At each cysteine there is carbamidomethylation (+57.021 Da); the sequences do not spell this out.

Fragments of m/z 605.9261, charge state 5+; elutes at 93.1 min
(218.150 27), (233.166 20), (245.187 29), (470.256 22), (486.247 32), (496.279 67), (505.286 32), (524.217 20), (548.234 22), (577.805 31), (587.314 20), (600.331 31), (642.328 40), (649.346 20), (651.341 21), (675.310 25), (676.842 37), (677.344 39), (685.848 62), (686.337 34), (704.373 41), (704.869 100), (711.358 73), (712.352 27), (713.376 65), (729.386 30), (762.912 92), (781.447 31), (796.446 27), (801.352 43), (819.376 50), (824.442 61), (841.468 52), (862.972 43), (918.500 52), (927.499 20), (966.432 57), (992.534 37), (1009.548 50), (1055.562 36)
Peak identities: 218.150 [y2 +AK], 781.447 [y7], 918.500 [y8 +H], 1055.562 [y9 +H], 649.346 [y11++ +EI], 713.376 [y12++ +Q], 762.912 [y13++ +V], 862.972 [y15++ +SL], 927.499 [y16++ +E], 600.331 [b5], 841.468 [b7 +QL], 1009.548 [b9 +PA], 505.286 [b9++], 651.341 [b11++ +YE], 704.373 [y12-H2O++], 704.869 [y12-NH3++], 486.247 [b4-NH3], 711.358 [b6-NH3], 824.442 [b7-NH3], 992.534 [b9-NH3], 496.279 [b9-H2O++], 577.805 [b10-H2O++], 642.328 [b11-H2O++], 685.848 [b12-H2O++], 686.337 [b12-NH3++], 548.234 [PAYES internal]
Call: QAFRPQLPAYESLVQEIHHYVTSIAK - fairly confident, 90%
Molecular formula: C139H213N37O39
Calculated mass: 3024.5821 Da
Precursor mass error: +4.0 ppm
Protein match: Midasin (MDN1, Q9NU22)
Precursor neutral mass: 3024.594 Da

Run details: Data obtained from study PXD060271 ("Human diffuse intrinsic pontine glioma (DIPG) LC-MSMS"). Origin (species): Homo sapiens. Recorded for this sample: material: cells; extract: anti-Flag immunoprecipitation. The digesting enzyme was trypsin. Run on Q Exactive HF, fragmented with HCD.